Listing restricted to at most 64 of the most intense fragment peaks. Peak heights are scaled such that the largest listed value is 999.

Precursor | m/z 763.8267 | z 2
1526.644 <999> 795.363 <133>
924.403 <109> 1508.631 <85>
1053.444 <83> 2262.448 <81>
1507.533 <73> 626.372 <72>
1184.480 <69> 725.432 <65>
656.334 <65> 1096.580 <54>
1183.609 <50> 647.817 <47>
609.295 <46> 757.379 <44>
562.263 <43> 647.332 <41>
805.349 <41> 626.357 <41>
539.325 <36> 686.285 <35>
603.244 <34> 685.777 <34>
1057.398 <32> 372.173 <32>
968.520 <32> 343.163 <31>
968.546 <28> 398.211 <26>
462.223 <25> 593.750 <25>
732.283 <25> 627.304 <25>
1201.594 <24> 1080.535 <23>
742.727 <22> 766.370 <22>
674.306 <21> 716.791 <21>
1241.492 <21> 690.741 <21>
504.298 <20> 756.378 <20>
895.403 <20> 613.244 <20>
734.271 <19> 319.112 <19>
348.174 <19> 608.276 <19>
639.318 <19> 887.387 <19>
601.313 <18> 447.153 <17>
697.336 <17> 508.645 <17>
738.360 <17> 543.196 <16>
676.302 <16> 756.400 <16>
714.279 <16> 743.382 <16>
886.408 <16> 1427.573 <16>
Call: REGMEEGEFSEAR
Match probability: 0.99
Next best: none
Modifications: none; Molecular formula: C61H95N19O25S; Calculated mass: 1525.6467 Da; Share of listed intensity explained: 49%; Bond coverage: 8 of 12; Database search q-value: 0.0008; Protein: Tubulin alpha chain (GSONMT00073811001, A0A060WER4); Neutral mass: 1525.639 Da; Residues the ladder does not order: G7-E8, S10-R13
Fragment annotation: {"462.22": "y4", "609.30": "y5 +F", "795.36": "y7 +GE", "924.40": "y8 +E", "1053.44": "y9 +E", "1184.48": "y10 +M", "1241.49": "y11 +G", "685.78": "y12++ +E", "603.24": "b5", "732.28": "b6 +E", "714.28": "b6-H2O", "1526.64": "prec"}

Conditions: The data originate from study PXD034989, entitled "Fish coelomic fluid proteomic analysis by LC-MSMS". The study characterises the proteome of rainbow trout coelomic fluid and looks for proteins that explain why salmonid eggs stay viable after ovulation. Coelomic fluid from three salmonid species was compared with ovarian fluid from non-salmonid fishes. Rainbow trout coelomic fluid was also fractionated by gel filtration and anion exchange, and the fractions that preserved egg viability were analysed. Sample conditions: organism: Oncorhynchus mykiss. Protease used: trypsin. Data were collected on timsTOF Pro.